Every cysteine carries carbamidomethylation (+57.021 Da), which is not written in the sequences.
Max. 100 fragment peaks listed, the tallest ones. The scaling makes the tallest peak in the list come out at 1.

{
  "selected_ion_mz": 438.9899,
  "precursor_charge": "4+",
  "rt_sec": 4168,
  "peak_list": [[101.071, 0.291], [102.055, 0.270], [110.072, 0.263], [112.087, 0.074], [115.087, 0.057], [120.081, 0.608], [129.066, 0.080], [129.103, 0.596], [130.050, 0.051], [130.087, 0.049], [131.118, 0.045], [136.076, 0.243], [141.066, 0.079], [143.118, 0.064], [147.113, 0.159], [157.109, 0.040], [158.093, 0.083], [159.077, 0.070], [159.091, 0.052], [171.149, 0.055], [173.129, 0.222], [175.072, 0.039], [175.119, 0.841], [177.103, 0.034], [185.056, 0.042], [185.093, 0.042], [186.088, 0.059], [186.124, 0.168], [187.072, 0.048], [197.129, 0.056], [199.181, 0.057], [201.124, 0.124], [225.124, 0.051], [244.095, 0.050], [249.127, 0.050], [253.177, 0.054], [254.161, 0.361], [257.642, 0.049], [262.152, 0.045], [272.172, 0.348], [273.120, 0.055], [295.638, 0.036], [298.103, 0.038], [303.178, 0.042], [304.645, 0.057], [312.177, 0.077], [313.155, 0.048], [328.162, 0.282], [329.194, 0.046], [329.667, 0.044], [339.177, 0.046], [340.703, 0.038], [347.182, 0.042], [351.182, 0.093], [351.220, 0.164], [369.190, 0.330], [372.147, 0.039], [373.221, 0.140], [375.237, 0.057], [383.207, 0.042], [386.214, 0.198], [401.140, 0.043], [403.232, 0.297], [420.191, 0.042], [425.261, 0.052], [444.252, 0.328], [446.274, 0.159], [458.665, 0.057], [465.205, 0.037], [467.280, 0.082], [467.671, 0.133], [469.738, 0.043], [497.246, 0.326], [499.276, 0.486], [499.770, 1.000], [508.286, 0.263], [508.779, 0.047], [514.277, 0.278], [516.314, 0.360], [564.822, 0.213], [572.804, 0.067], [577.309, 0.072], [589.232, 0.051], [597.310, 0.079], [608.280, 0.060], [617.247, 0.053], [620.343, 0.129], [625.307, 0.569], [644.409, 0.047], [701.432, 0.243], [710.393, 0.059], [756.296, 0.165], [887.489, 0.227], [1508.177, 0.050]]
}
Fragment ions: 175.12 y1 +R | 403.23 y3 +ID | 516.31 y4 +I | 644.41 y5 +K | 701.43 y6 +G | 351.22 y6^2 | 887.49 y8 +GE | 444.25 y8^2 | 508.29 y9^2 +Q | 564.82 y10^2 +L | 254.16 b2 +RP | 369.19 b3 +D | 497.25 b4 +Q | 249.13 b4^2 | 625.31 b5 +Q | 313.16 b5^2 | 157.11 y1-H2O | 158.09 y1-NH3 | 273.12 y2-NH3 | 499.28 y9-H2O^2 | 499.77 y9-NH3^2 | 620.34 y11-NH3^2 | 351.18 b3-H2O | 608.28 b5-NH3 | 304.65 b5-NH3^2 | 597.31 a5 | 159.08 int. GE-CO | 186.09 int. QG | 186.12 int. GK | 187.07 int. GE | 244.10 int. DQ | 101.07 Q immonium | 102.06 E immonium | 112.09 R-NH3 immonium
Match: RPDQQLQGEGKIIDR
Confidence: very high
PTMs: none
Molecular formula: C73H125N25O25
Calculated monoisotopic mass: 1751.9278 Da
Explained intensity: 56%
Protein match: SERPINE1 mRNA-binding protein 1 (SERBP1, Q8NC51)
Observed mass: 1751.930 Da
Stretches of unproven order: R1-P2, G8-E9, I13-D14

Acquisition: The sample derives from Homo sapiens. Experimental condition: method: Q Exactive, LC-MS/MS. The protease used was trypsin. Frag. method: HCD.